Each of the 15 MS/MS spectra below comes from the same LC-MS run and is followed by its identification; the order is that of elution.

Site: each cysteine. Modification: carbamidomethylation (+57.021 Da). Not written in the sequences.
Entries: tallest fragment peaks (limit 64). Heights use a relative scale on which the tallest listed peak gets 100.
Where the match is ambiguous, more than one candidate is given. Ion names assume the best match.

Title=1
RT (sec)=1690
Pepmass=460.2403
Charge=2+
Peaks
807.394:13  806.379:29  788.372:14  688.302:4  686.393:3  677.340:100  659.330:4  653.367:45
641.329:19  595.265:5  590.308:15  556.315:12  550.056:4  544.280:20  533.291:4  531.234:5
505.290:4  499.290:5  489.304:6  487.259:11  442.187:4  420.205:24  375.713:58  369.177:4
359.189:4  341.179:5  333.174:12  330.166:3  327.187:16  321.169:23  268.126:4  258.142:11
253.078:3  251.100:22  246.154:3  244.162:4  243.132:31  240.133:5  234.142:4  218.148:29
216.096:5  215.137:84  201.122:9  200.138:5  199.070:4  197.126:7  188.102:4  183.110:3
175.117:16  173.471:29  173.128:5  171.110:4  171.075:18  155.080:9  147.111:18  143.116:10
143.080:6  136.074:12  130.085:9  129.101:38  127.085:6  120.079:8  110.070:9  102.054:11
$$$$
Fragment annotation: y1 +K (147.111); y2 +A (218.148); y3 +D (333.174); y4 +S (420.205); y5 +L (533.291); y6 +G (590.308); y7 +S (677.340); y8 +E (806.379); b2 +LE (243.132); b3 +S (330.166); y1-H2O (129.101); y1-NH3 (130.085); y2-H2O (200.138); y2-NH3 (201.122); y5-H2O²⁺ (258.142); y7-H2O (659.330); y8-H2O (788.372); b4-H2O (369.177); a2 (215.137); internal-GL-CO (143.116); internal-GL (171.110); imm E (102.054)
Match: LESGLSDAK (0.99)
Modifications: none
Residues whose order the peaks leave open: none

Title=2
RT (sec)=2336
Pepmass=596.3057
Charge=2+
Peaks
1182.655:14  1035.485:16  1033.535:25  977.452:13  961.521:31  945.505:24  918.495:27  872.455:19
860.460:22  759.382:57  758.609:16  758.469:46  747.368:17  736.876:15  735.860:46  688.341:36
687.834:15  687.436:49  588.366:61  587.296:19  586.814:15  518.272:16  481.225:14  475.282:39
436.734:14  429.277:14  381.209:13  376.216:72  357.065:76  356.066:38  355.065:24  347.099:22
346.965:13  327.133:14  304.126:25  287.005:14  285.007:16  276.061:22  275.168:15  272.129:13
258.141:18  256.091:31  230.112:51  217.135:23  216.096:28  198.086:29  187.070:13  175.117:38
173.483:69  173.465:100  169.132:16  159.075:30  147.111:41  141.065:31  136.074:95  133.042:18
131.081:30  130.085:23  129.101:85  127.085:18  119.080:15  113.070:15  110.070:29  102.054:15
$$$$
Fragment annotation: y1 +K (147.111); y2 +Q (275.168); y3 +T (376.216); y4 +V (475.282); y5 +L (588.366); y6 +V (687.436); y7 +A (758.469); y8 +C (918.495); y9 +D (1033.535); b2 +GT (159.075); y1-H2O (129.101); y1-NH3 (130.085); y2-NH3 (258.141); b2-H2O (141.065); b3-H2O (256.091); a2 (131.081); precursor-H2O²⁺ (587.296); internal-DCA (347.099); imm C(cam) (133.042)
Match: GTDCAVLVTQK (0.99)
Modifications: only the fixed ones
Residues whose order the peaks leave open: G1-T2

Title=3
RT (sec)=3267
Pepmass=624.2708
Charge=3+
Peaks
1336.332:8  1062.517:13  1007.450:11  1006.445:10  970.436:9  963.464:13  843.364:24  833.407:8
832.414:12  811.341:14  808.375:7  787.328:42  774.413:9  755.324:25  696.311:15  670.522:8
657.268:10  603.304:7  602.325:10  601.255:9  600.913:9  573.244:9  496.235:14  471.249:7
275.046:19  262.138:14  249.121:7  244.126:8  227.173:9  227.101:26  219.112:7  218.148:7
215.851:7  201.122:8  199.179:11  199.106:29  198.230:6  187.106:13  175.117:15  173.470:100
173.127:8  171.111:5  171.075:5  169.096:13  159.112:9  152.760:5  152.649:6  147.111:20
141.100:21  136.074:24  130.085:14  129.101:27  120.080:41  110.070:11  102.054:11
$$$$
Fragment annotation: y1 +K (147.111); y2 +D (262.138); y4 +SF (496.235); y6 +AE (696.311); y8 +YF (1006.445); y13²⁺ (787.328); b2 +AP (169.096); y1-H2O (129.101); y1-NH3 (130.085); y2-H2O (244.126); y13-CH4SO²⁺ (755.324); a2 (141.100); imm E (102.054); imm H (110.070); imm F (120.080); imm Y (136.074); y8 isotope (1007.450)
Match: APEPM[Oxidation]GEHYFAESFDK (0.90)
Modifications: oxidation on M5
Residues whose order the peaks leave open: A1-P2, P4-H8, Y9-F10, A11-E12, S13-F14

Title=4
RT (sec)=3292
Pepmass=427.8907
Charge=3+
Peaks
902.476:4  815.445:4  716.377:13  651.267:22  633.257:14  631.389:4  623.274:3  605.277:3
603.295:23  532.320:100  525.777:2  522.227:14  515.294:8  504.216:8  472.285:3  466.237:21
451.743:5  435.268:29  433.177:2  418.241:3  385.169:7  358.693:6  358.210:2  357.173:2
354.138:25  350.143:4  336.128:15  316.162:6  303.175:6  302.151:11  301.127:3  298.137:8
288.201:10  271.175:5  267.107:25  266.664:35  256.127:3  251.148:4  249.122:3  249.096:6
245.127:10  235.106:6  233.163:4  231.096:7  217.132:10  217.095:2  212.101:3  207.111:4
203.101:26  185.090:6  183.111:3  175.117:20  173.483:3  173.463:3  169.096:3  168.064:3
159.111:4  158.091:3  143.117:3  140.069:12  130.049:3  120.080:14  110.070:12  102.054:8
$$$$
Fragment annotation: y1 +R (175.117); y2 +L (288.201); y3 +F (435.268); y4 +P (532.320); y4²⁺ (266.664); y5 +V (631.389); b2 +EH (267.107); b3 +S (354.138); b5 +PA (522.227); b6 +E (651.267); y1-NH3 (158.091); y2-NH3 (271.175); y3-NH3 (418.241); y4-NH3 (515.294); b2-H2O (249.096); b3-H2O (336.128); b4-H2O (433.177); b4-H2O²⁺ (217.095); b5-H2O (504.216); b6-H2O (633.257); a1 (102.054); a6 (623.274); internal-PA (169.096); internal-SP (185.090); internal-PF-CO (217.132); internal-PF (245.127); internal-SPA (256.127); internal-PAE (298.137); internal-PFL (358.210); internal-SPAE (385.169); imm H (110.070); imm F (120.080)
Match: EHSPAEVPFLR (0.99)
Modifications: none
Residues whose order the peaks leave open: E1-H2, P4-A5
Looks chimeric with: TEFSVLHYAGR [z=3] - b2 (231.096); y3 (303.175); y4 (466.237); y5 (603.295); y6 (716.377); y7 (815.445); y8 (902.476)

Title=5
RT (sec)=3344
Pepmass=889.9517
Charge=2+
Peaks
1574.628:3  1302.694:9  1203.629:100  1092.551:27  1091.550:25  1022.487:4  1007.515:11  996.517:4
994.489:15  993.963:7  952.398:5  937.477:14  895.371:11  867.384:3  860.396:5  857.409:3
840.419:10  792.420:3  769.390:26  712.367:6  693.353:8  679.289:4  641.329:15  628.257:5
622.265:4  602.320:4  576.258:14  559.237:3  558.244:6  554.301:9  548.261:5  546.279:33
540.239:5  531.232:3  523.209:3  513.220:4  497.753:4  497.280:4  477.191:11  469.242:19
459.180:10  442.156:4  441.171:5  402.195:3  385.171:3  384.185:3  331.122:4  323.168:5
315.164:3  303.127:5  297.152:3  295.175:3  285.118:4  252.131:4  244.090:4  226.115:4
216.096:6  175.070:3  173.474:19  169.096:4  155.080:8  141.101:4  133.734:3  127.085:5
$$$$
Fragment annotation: y6 (693.353); y7 +V (792.420); y9 +SQ (1007.515); y11 +PV (1203.629); y11²⁺ (602.320); y12 +V (1302.694); b2 +SS (175.070); b5 +SSQ (477.191); b6 +V (576.258); b3-H2O (244.090); b4-H2O (331.122); b5-H2O (459.180); b6-H2O (558.244); b6-NH3 (559.237); a6 (548.261); internal-SSQ-H2O (285.118); internal-SQV-H2O (297.152); internal-SSQ (303.127); internal-SQV (315.164); internal-SSQV (402.195)
Match: SSSSQVPVSQVSQMSIK (0.90)
Modifications: none
Residues whose order the peaks leave open: S3-Q5, P7-V8, S9-Q10, S12-K17

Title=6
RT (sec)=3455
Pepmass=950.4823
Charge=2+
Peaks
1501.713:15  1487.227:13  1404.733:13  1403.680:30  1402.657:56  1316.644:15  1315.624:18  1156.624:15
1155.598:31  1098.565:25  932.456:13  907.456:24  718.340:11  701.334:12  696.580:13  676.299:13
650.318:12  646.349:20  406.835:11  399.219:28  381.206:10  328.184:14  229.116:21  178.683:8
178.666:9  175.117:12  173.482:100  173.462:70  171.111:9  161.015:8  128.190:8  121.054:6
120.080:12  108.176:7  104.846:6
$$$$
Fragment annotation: y1 +R (175.117); y5 (646.349); y9 (1098.565); y10 +G (1155.598); y11 +C (1315.624); y12 +S (1402.657); y13 +V (1501.713); b2 +EV (229.116); b3 +V (328.184); b4 +A (399.219); b4-H2O (381.206)
Match: EVVAVSCGPQQVQETIR (0.99)
Modifications: only the fixed ones
Residues whose order the peaks leave open: E1-V2, P9-V12, Q13-I16

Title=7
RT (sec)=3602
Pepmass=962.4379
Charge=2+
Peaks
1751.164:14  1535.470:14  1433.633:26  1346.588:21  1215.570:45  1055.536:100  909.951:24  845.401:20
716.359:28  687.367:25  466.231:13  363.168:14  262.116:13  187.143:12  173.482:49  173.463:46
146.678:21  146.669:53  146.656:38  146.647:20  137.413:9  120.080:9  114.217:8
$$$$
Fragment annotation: y7 (716.359); y8 +E (845.401); y10 +PI (1055.536); y11 +C (1215.570); y12 +M (1346.588); y13 +S (1433.633); b2 +FN (262.116); imm F (120.080)
Match: FNTQSMCPIEGEANVAR (0.90)
Modifications: only the fixed ones
Residues whose order the peaks leave open: F1-N2, T3-Q4, P8-I9, G11-R17

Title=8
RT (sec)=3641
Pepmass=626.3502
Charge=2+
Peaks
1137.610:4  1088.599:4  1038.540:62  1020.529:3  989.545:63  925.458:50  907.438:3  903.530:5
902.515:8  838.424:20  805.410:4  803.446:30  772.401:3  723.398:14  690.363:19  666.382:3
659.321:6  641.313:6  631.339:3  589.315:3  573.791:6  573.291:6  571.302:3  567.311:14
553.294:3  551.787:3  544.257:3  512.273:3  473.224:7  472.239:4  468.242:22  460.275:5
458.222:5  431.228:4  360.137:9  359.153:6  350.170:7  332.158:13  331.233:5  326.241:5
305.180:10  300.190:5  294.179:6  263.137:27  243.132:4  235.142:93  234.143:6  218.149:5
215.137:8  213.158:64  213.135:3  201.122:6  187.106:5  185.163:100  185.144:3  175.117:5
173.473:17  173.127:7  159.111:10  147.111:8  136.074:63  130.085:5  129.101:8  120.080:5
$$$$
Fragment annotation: y1 +K (147.111); y2 +A (218.149); y3 +I (331.233); y4 +E (460.275); y5 +E (589.315); y6 +T (690.363); y7 +I (803.446); y8 +V (902.515); y9 +S (989.545); b2 +YV (263.137); b3 +S (350.170); y1-H2O (129.101); y1-NH3 (130.085); y2-NH3 (201.122); y5-H2O (571.302); b3-H2O (332.158); b4-H2O (431.228); a2 (235.142); internal-VS-CO (159.111); internal-VS (187.106); internal-IT (215.137); internal-EI (243.132); internal-SVI (300.190); internal-TEE (360.137); internal-ITEE (473.224); imm Y (136.074)
Match: YVSVITEEIAK (0.90)
Modifications: none
Residues whose order the peaks leave open: Y1-V2
Looks chimeric with: LVLSDGVVYASK [z=2] - b2 (213.158); y2 (234.143); y3 (305.180); b3 (326.241); y4 (468.242); y5 (567.311); y6 (666.382); y7 (723.398); y8 (838.424); y9 (925.458); y10 (1038.540); y11 (1137.610)

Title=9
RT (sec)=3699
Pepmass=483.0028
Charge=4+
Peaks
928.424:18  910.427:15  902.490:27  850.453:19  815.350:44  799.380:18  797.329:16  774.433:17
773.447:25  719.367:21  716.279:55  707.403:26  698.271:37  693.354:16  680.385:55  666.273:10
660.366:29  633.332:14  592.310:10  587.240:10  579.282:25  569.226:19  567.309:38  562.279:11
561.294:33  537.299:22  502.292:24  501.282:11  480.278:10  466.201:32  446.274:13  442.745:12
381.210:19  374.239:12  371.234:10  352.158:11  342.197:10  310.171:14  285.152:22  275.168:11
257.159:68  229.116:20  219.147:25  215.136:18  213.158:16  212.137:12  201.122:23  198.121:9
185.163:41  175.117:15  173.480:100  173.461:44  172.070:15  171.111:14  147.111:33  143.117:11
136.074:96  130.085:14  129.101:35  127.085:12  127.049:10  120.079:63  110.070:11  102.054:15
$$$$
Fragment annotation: y1 +K (147.111); y4 +NGK (446.274); y5 +D (561.294); y6 +V (660.366); y7 +L (773.447); y8 +E (902.490); y9²⁺ +V (501.282); b5 (587.240); b6 +E (716.279); b7 +V (815.350); b8 +L (928.424); b14²⁺ (799.380); y1-H2O (129.101); y1-NH3 (130.085); y8-H2O²⁺ (442.745); b5-H2O (569.226); b6-H2O (698.271); b7-H2O (797.329); b8-H2O (910.427); a1 (102.054); internal-EVL (342.197)
Match: EERGDEVLVELVDNGKK (0.99)
Modifications: none
Residues whose order the peaks leave open: E1-D5, G15-K16

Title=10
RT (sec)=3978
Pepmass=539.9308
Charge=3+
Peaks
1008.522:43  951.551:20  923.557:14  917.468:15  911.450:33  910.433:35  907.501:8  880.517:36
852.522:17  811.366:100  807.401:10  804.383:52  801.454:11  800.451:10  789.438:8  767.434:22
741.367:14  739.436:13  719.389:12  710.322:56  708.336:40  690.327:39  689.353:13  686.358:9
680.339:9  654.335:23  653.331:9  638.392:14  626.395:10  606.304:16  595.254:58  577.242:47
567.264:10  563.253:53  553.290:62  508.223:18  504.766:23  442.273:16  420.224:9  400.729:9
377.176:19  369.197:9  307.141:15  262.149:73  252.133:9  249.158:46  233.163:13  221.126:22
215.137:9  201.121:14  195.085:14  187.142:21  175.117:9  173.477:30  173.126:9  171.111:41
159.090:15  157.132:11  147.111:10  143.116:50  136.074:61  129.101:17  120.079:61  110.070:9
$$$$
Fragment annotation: y1 +R (175.117); y2 +S (262.149); y3 +D (377.176); y4 +W (563.253); y5 +F (710.322); y6 +T (811.366); y7 +V (910.433); b2 +GH (195.085); b7 (508.223); b8 +S (595.254); b9 +I (708.336); b10 +V (807.401); b8-H2O (577.242); b9-H2O (690.327); a9 (680.339); internal-SI-CO (173.126); internal-SI (201.121); imm H (110.070); imm F (120.079); imm W (159.090)
Match: GHGAGGASIVTFWDSR (0.99)
Modifications: none
Residues whose order the peaks leave open: G1-H2, G3-A7

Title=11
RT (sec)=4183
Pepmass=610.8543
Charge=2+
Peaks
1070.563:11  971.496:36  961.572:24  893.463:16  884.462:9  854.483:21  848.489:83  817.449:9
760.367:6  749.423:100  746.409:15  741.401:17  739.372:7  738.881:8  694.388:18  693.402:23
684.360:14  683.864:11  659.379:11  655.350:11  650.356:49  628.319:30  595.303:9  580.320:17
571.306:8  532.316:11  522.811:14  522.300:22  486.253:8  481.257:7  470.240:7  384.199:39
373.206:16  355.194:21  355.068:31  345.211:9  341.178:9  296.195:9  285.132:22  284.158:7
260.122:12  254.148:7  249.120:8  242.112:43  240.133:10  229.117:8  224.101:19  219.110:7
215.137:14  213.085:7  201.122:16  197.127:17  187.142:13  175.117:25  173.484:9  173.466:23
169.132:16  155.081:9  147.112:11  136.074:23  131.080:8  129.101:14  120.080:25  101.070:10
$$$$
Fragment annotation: y1 +R (175.117); y4 +SFI (522.300); y5 +Q (650.356); y6 +V (749.423); y7 +V (848.489); y8 +L (961.572); b3 +AST (260.122); b4 +L (373.206); y9-H2O²⁺ (522.811); b3-H2O (242.112); b4-H2O (355.194); a2 (131.080); a4 (345.211); imm Q (101.070); imm F (120.080)
Match: ASTLVVQSFIR (0.99)
Modifications: none
Residues whose order the peaks leave open: A1-T3, S8-I10

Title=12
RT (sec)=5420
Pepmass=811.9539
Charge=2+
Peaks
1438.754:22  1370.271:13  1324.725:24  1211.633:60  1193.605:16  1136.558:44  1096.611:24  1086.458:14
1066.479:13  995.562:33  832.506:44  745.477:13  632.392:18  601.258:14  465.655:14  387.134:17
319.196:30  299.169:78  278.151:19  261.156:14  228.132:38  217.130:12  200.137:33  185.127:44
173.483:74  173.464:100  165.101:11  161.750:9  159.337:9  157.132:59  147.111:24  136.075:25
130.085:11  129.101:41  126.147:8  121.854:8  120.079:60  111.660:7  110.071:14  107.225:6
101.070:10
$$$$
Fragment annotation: y1 +K (147.111); y3 +TA (319.196); y6 +SLL (632.392); y7 +L (745.477); y8 +S (832.506); y9 +Y (995.562); y10 +T (1096.611); y11 +D (1211.633); y12 +L (1324.725); y13 +N (1438.754); b2 +AI (185.127); b3 +N (299.169); y1-H2O (129.101); y1-NH3 (130.085); y2-H2O (200.137); a2 (157.132); internal-IN (228.132); imm Y (136.075)
Match: AINLDTYSLSLLTAK (0.99)
Modifications: none
Residues whose order the peaks leave open: A1-I2, S10-L12, T13-A14

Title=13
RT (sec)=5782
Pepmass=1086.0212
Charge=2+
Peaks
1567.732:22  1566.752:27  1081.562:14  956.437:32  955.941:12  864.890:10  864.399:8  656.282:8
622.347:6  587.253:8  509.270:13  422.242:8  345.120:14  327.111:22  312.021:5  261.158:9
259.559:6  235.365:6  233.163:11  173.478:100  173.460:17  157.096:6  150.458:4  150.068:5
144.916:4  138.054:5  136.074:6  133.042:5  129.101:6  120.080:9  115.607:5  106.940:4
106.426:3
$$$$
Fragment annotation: y3 +QFK (422.242); y4 +S (509.270); y5 +I (622.347); y9 (1081.562); y13 (1566.752); y16²⁺ +PSC (955.941); b2 +FL (261.158); y1-H2O (129.101); b5-H2O (587.253); a2 (233.163); internal-PSC-H2O (327.111); internal-PSC (345.120); imm F (120.080); imm C(cam) (133.042)
Match: FLPSCPDCLTMNIISQFK (0.90)
Modifications: only the fixed ones
Residues whose order the peaks leave open: F1-L2, P3-C5, P6-L9, T10-I13, Q16-K18

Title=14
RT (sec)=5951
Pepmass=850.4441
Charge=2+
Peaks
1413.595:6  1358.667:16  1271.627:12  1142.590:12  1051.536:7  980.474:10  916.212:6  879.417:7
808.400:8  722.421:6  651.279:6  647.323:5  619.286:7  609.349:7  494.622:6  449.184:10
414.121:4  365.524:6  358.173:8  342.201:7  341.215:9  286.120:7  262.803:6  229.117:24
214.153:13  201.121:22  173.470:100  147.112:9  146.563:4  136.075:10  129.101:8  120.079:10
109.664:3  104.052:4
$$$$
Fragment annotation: y1 +K (147.112); y5 (609.349); y9 (1142.590); y10 +E (1271.627); y11 +S (1358.667); b2 +DL (229.117); b3 +L (342.201); y1-H2O (129.101); a2 (201.121); imm F (120.079); imm Y (136.075)
Match: DLLSEYQELTFLTK (0.90)
Modifications: none
Residues whose order the peaks leave open: D1-L2, Y6-L9, T10-T13

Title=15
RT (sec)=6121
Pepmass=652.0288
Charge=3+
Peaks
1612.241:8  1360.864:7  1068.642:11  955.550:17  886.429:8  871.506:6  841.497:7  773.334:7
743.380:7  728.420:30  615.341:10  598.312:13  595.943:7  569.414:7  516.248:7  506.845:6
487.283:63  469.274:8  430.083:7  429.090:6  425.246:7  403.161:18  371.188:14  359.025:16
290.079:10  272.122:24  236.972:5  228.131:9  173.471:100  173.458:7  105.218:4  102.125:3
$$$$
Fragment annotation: y5 (487.283); y6 +Q (615.341); y7 +L (728.420); y8 +I (841.497); y9 +N (955.550); y10 +I (1068.642); b3 +DGV (272.122); b4 +V (371.188); b7 +LCE (773.334); b8 +L (886.429); y5-H2O (469.274); y6-NH3 (598.312); internal-IN (228.131); internal-CE (290.079); internal-LCE (403.161); internal-LCEL (516.248)
Match: DGVVLCELINILQPGSVK (0.90)
Modifications: only the fixed ones
Residues whose order the peaks leave open: D1-V3, L5-E7, P14-K18

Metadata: Source organism: Labeo rohita. Proteomic comparison of intestine tissue of Labeo rohita (rohu) infected with Aeromonas hydrophila versus PBS-injected controls, sampled 48 hours after challenge. Label-free discovery proteomics on four pooled samples per group, with targeted SRM validation. Experimental condition: material: intestine tissue; treatment: vehicle (PBS injection); time: 48 hours post infection. The proteins were cleaved with trypsin. Acquired on Orbitrap Fusion with HCD.